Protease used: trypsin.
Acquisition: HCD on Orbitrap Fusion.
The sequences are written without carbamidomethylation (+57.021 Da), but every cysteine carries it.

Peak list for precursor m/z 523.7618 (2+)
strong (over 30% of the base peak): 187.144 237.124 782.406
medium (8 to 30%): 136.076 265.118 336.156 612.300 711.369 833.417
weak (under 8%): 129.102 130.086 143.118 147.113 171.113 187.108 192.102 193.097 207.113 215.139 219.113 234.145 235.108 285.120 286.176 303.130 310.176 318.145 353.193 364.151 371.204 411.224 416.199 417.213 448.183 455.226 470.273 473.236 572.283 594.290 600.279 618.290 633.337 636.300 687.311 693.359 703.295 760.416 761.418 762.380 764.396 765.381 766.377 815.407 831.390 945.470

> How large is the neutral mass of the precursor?
Take the m/z, subtract 1.00728, multiply what remains by 2, and you get 1045.509 Da.

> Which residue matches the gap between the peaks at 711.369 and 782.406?
The difference is 71.037, which corresponds to alanine (A), residue mass 71.037.

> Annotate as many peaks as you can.
  147.113 y1 +K
  310.176 y2 +Y
  411.224 y3 +T
  612.300 y5 +SN
  711.369 y6 +V
  782.406 y7 +A
  945.470 y8 +Y
  473.236 y8^2+
  265.118 b2 +TY
  336.156 b3 +A
  636.300 b6 +VSN
  129.102 y1-H2O
  130.086 y1-NH3
  594.290 y5-H2O
  693.359 y6-H2O
  764.396 y7-H2O
  765.381 y7-NH3
  318.145 b3-H2O
  417.213 b4-H2O
  618.290 b6-H2O
  237.124 a2
  143.118 int. AV-CO
  171.113 int. AV
  187.108 int. VS
  207.113 int. YA-CO
  235.108 int. YA
  285.120 int. SNT-H2O
  303.130 int. SNT
  136.076 imm(Y)

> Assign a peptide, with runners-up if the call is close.
TYAVSNTYK 0.99
Another precursor seems to contribute: TIAEYVHSK (2+), giving b2 215.139, y2 234.145, b3 286.176, y3 371.204, y4 470.273, y5 633.337, y6 762.380, y7 833.417